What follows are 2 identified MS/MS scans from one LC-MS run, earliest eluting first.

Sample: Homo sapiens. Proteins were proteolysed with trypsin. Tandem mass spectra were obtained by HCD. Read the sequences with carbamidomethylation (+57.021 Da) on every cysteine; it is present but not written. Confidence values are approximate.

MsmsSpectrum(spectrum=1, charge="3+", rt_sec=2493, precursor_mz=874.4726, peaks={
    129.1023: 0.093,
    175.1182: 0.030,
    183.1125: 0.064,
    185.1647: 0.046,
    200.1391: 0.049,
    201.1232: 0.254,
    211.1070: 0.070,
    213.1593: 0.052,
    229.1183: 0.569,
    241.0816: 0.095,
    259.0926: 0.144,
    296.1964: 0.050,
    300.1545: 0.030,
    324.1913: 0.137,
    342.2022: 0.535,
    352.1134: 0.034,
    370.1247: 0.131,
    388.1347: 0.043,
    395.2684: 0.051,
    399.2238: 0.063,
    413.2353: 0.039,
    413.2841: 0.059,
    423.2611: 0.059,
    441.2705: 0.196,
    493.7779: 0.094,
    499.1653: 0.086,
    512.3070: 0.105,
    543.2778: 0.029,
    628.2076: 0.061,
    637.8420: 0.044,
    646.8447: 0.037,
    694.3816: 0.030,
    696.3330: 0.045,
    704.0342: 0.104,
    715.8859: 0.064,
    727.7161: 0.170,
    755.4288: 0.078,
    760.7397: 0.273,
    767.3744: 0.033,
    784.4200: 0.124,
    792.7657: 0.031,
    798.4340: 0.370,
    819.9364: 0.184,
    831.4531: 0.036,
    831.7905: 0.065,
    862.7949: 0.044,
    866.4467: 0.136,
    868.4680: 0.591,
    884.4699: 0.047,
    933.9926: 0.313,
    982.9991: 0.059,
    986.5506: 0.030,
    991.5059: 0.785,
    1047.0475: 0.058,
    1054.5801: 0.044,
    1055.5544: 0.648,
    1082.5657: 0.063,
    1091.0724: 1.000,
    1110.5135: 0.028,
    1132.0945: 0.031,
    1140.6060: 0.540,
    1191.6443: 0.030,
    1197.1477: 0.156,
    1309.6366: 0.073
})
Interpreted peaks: 175.1182 y1 +R, 986.5506 y8, 493.7779 y8^2, 715.8859 y12^2, 784.4200 y13^2 +H, 819.9364 y14^2 +A, 933.9926 y16^2 +EV, 991.5059 y17^2 +D, 1055.5544 y18^2 +K, 1091.0724 y19^2 +A, 1140.6060 y20^2 +V, 760.7397 y20^3, 1197.1477 y21^2 +I, 798.4340 y21^3, 831.4531 y22^3 +V, 229.1183 b2 +EV, 342.2022 b3 +I, 441.2705 b4 +V, 512.3070 b5 +A, 755.4288 b7 +KD, 884.4699 b8 +E, 1054.5801 b10 +VA, 1191.6443 b11 +H, 646.8447 b12^2 +T, 982.9991 y17-NH3^2, 1047.0475 y18-NH3^2, 1082.5657 y19-NH3^2, 1132.0945 y20-NH3^2, 211.1070 b2-H2O, 324.1913 b3-H2O, 423.2611 b4-H2O, 637.8420 b12-H2O^2, 694.3816 b13-H2O^2, 201.1232 a2, 868.4680 parent-H2O^3, 185.1647 int. VI-CO, 200.1391 int. AK, 213.1593 int. VI, 300.1545 int. EVA, 831.7905 y22^3 iso1
Best match: EVIVAKDEVAHTLTENRVLQNSR
Confidence: 0.99
Could also be: none in contention
Modifications: none
Theoretical neutral mass: 2620.3933 Da
Precursor error: +1.0 ppm
Bond coverage: 14 of 22

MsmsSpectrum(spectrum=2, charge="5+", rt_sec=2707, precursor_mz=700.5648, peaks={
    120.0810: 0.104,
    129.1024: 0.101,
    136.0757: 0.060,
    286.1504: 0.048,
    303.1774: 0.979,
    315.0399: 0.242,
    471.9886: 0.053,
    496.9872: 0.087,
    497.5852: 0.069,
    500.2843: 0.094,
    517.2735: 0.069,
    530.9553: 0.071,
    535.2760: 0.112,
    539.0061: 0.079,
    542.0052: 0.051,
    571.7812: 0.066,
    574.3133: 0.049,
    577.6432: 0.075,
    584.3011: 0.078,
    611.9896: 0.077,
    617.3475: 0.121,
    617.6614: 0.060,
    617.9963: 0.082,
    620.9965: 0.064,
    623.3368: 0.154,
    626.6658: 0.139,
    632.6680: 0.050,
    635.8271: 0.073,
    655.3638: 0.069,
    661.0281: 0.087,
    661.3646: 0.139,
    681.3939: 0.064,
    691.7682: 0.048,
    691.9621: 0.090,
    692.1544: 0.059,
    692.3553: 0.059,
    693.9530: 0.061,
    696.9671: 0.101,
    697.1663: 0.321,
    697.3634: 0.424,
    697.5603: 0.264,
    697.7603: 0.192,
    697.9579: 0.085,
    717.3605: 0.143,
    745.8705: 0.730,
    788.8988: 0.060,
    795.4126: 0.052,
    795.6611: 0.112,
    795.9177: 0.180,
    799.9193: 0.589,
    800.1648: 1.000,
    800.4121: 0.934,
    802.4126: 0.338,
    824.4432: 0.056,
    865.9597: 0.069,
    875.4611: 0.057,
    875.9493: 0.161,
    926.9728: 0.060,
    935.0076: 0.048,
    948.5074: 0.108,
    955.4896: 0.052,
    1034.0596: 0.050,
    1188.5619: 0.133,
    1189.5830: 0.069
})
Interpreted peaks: 303.1774 y2 +QR, 517.2735 y4 +VD, 571.7812 y9^2, 635.8271 y10^2 +K, 717.3605 y11^2 +Y, 745.8705 y12^2 +G, 497.5852 y12^3, 802.4126 y13^2 +I, 535.2760 y13^3, 875.9493 y14^2 +F, 584.3011 y14^3, 617.3475 b9^2, 681.3939 b10^2 +K, 530.9553 b12^3 +ND, 824.4432 b13^2 +G, 948.5074 b15^2 +TF, 632.6680 b15^3, 286.1504 y2-NH3, 865.9597 b14-H2O^2, 696.9671 parent-H2O^5, 697.1663 parent-NH3^5, 875.4611 parent^4, 120.0810 imm(F), 136.0757 imm(Y), 697.3634 parent-NH3^5 iso1, 697.5603 parent-NH3^5 iso2, 697.7603 parent-NH3^5 iso3
Best match: TWRPRYFLLKNDGTFIGYKERPQDVDQR
Confidence: 0.90
Could also be: none in contention
Modifications: none
Theoretical neutral mass: 3497.7957 Da
Precursor error: -2.3 ppm
Bond coverage: 12 of 27